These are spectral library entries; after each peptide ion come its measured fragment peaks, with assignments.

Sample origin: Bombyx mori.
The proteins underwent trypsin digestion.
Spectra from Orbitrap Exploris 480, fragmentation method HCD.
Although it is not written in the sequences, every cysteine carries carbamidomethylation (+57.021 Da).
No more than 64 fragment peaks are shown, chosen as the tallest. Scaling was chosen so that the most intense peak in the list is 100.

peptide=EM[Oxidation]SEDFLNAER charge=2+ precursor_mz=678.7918
143.082: 17;
147.113: 30;
166.053: 13;
167.082: 34;
169.135: 10;
171.077: 23;
175.120: 63 y1;
178.051: 9;
179.045: 9;
185.092: 20;
188.103: 34;
189.087: 8 SE-28 internal;
195.077: 36;
196.058: 33;
198.088: 16;
199.072: 12 SE-18 internal;
206.057: 14;
213.088: 27 b2-64;
216.099: 26;
217.083: 13 SE internal;
217.138: 9;
224.067: 9;
234.147: 12;
237.124: 20;
244.166: 23;
253.086: 9;
259.075: 56 b2-18;
272.173: 58;
277.087: 20 b2;
282.108: 8;
292.129: 8;
302.115: 10;
304.167: 11;
305.186: 10;
314.096: 9;
320.125: 18;
328.097: 10;
332.110: 18 SED internal;
343.209: 9;
346.108: 28 b3-18;
375.200: 26 y3;
433.202: 10;
434.227: 18;
457.137: 10;
489.243: 58 y4;
526.174: 8;
547.304: 8;
572.163: 12;
590.177: 12 b5-18;
602.329: 49 y5;
614.348: 16;
635.352: 10;
660.358: 19;
661.354: 25;
749.397: 62 y6;
775.398: 19;
864.423: 73 y7;
922.461: 13;
975.465: 10 y8-18;
979.488: 50;
993.468: 30 y8;
1062.488: 13 y9-18;
1080.498: 100 y9;
1142.552: 31
Confidence: very strong

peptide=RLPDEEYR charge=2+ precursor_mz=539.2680
115.087: 11;
116.071: 10;
120.081: 14;
129.102: 44;
130.087: 20;
136.076: 50 Y immonium;
143.118: 57;
147.113: 36;
157.109: 19 y1-18;
158.093: 21 y1-17;
169.134: 82;
171.113: 10;
175.119: 90 y1;
183.149: 12;
185.092: 10;
204.134: 8;
213.088: 23;
217.137: 61;
225.171: 31;
242.197: 10 a2;
245.132: 8;
253.166: 10 b2-17;
270.193: 16 b2;
321.156: 15 y2-17;
338.183: 88 y2;
342.130: 11 PDE internal;
363.189: 11;
404.678: 10 y6^2+;
411.560: 58;
411.893: 40;
412.229: 13;
417.181: 52;
467.225: 12 y3;
471.172: 13 PDEE internal;
476.578: 8;
482.261: 100;
482.587: 49;
482.921: 23;
483.276: 9;
529.779: 13;
530.759: 51 precursor-17^2+;
572.804: 12;
596.267: 45 y4;
598.297: 9;
604.334: 12;
607.829: 16;
608.327: 26;
611.316: 25 b5;
621.275: 20;
635.819: 15;
665.840: 14;
712.365: 25 a6;
713.872: 13;
714.368: 22;
717.418: 8;
723.341: 11;
736.300: 31;
740.359: 70 b6;
808.349: 54 y6;
833.354: 79;
875.440: 16;
903.423: 15 b7;
921.433: 28 y7;
1018.487: 14
Confidence: strong

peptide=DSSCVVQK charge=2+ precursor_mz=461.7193
101.071: 11 Q immonium;
102.055: 11;
105.066: 6;
110.072: 15;
115.051: 7;
128.107: 100;
129.066: 6;
129.102: 42 y1-18;
130.050: 15;
130.087: 20 y1-17;
133.043: 8 C(cam) immonium;
136.076: 9;
139.087: 7;
147.078: 5;
147.113: 37 y1;
157.061: 23;
160.043: 7;
169.134: 5;
175.072: 63 a2;
175.119: 28;
184.108: 6;
185.056: 12 b2-18;
203.067: 34 b2;
204.949: 6;
205.098: 22;
215.139: 8;
228.135: 5;
234.146: 13;
240.135: 6;
244.095: 6;
248.070: 10;
256.130: 7;
257.162: 11 y2-18;
258.145: 23 y2-17;
260.109: 6;
272.088: 7 b3-18;
275.172: 17 y2;
288.135: 6;
316.129: 7;
341.020: 9;
347.137: 13 SCV internal;
349.174: 5;
359.030: 23;
371.183: 7;
374.241: 22 y3;
386.251: 5;
403.185: 9;
404.217: 6;
429.089: 10;
443.257: 6;
444.239: 13;
445.207: 6;
466.279: 5;
473.310: 16 y4;
501.281: 8;
565.279: 9;
630.325: 11;
633.341: 19 y5;
694.319: 7;
709.367: 12;
710.368: 27;
720.374: 27 y6;
741.352: 6;
758.385: 6
Confidence: very strong

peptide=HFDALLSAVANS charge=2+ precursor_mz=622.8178
130.066: 13;
130.087: 19;
136.076: 66;
141.066: 11;
141.103: 14;
143.118: 15 AV-28 internal;
147.113: 29;
159.092: 42;
169.061: 10;
169.134: 28;
171.113: 17 AV internal;
173.130: 8 LS-28 internal;
175.119: 17;
183.113: 17 LS-18 internal;
185.056: 13;
185.166: 9;
186.042: 12;
186.088: 40 AN internal;
197.129: 15;
201.124: 15 LS internal;
202.083: 47 y2-18;
203.067: 87 y2-17;
215.103: 10;
220.093: 51 y2;
227.103: 19;
234.145: 9;
245.112: 13;
254.152: 10;
255.099: 9;
256.094: 14;
257.140: 12 a2;
258.145: 12 SAV internal;
260.197: 11;
273.120: 33 y3-18;
274.103: 46 y3-17;
285.133: 24 b2;
291.130: 11 y3;
349.189: 14 b6^2+;
383.699: 99 b7-18^2+;
392.705: 27 b7^2+;
400.163: 17 b3;
419.217: 46 b8-18^2+;
420.226: 9;
439.218: 12;
471.199: 36 b4;
556.294: 24;
570.273: 10;
584.284: 99 b5;
669.362: 15;
697.368: 60 b6;
720.375: 12;
724.339: 11;
732.850: 11;
766.390: 89 b7-18;
784.402: 43 b7;
827.445: 19 a8;
837.428: 78 b8-18;
841.415: 9;
844.520: 10;
855.437: 100 b8;
883.447: 10;
954.508: 29 b9;
973.561: 18;
1025.544: 13 b10
Confidence: very strong

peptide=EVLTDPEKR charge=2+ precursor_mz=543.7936
120.081: 3;
126.055: 3;
129.103: 58;
130.087: 36;
136.076: 7;
147.113: 100;
157.134: 3;
159.113: 4;
175.120: 21 y1;
183.113: 10;
185.165: 2;
187.109: 3;
187.144: 3;
193.097: 6;
201.124: 39 a2;
211.108: 5 b2-18;
213.051: 9;
215.139: 4;
223.156: 6;
226.065: 4;
229.119: 19 b2;
242.187: 6;
251.151: 5;
256.093: 16;
260.198: 34;
265.159: 5 y4^2+;
272.172: 5;
284.088: 49;
301.117: 3;
303.215: 11 y2;
312.155: 2 LTD-18 internal;
324.194: 3 b3-18;
330.165: 2 LTD internal;
331.235: 28;
340.142: 8;
342.205: 2 b3;
351.168: 6;
358.152: 19;
368.192: 2;
369.178: 25;
373.199: 5 y6^2+;
397.172: 8;
420.736: 2 y7-18^2+;
429.739: 11 y7^2+;
430.195: 3;
430.277: 8;
433.273: 21;
446.264: 3;
472.237: 3;
479.273: 3 y8^2+;
512.285: 2 y4-17;
520.807: 3;
525.269: 7;
525.796: 4;
526.265: 7;
527.258: 2;
529.311: 56 y4;
534.793: 8 precursor-18^2+;
615.396: 23;
644.338: 12 y5;
728.482: 23;
745.386: 27 y6;
858.471: 26 y7;
865.539: 6
Confidence: very strong

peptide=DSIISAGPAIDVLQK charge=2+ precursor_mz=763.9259
159.092: 12;
169.098: 10 PA internal;
169.134: 9;
173.129: 13 SI-28 internal;
175.120: 42;
183.114: 10 SI-18 internal;
185.166: 9;
199.181: 11;
200.139: 9;
201.124: 24 SI internal;
203.067: 17 b2;
215.140: 11;
221.105: 10;
226.119: 11 AGP internal;
228.135: 11;
232.142: 9;
242.150: 9 LQ internal;
243.133: 11;
244.093: 9;
244.165: 10;
254.151: 10;
258.145: 15 y2-17;
261.156: 13;
270.145: 8;
275.174: 10 y2;
288.155: 9 a3;
298.141: 100 b3-18;
299.140: 10;
316.152: 56 b3;
322.188: 9;
325.116: 9;
343.127: 9;
357.176: 14;
385.224: 9 y7-17^2+;
388.255: 19 y3;
397.214: 12 PAID internal;
429.238: 11 b4;
438.199: 14;
442.270: 10 y8^2+;
456.210: 10;
487.327: 18 y4;
496.278: 9 PAIDV internal;
533.253: 10;
548.295: 8;
553.302: 8;
602.358: 22 y5;
624.342: 9;
647.358: 11;
648.373: 12;
663.328: 13;
666.385: 9;
715.443: 11 y6;
746.367: 10;
747.350: 18;
794.427: 12;
825.412: 11;
883.531: 44 y8;
885.471: 29;
886.474: 46;
940.551: 71 y9;
1011.590: 31 y10;
1056.575: 19;
1098.620: 79 y11;
1211.708: 20 y12
Confidence: very strong